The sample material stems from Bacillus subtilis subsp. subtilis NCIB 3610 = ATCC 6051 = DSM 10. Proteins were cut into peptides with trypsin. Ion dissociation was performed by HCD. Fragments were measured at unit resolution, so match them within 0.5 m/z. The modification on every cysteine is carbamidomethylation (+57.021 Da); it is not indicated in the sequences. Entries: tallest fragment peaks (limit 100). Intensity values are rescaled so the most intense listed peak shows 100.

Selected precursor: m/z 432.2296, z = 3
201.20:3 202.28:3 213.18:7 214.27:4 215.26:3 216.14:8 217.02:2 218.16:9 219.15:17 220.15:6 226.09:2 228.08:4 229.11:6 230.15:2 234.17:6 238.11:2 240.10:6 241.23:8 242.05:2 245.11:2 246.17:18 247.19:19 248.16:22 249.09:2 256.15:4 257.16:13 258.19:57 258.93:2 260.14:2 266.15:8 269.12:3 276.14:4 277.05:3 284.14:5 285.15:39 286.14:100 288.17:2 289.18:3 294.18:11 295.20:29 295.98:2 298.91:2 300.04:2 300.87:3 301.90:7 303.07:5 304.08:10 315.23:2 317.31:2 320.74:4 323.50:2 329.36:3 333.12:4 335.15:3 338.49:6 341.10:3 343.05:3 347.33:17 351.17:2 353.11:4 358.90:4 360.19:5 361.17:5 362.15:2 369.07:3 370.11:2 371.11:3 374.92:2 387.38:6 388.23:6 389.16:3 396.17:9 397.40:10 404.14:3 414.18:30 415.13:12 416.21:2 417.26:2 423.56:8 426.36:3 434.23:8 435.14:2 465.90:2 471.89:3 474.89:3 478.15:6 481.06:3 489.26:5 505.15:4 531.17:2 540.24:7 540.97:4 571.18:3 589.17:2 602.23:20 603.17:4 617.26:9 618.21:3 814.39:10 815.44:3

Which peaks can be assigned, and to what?
234.17 y2, 434.23 y4, 602.23 y6, 814.39 y8, 353.11 b3, 396.17 b7++, 216.14 b2 or y2-H2O, 347.33 y3 or b6++, 435.14 y4 iso1, 603.17 y6 iso1, 815.44 y8 iso1

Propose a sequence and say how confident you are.
SQHKPDPASLSK (very high, 99%)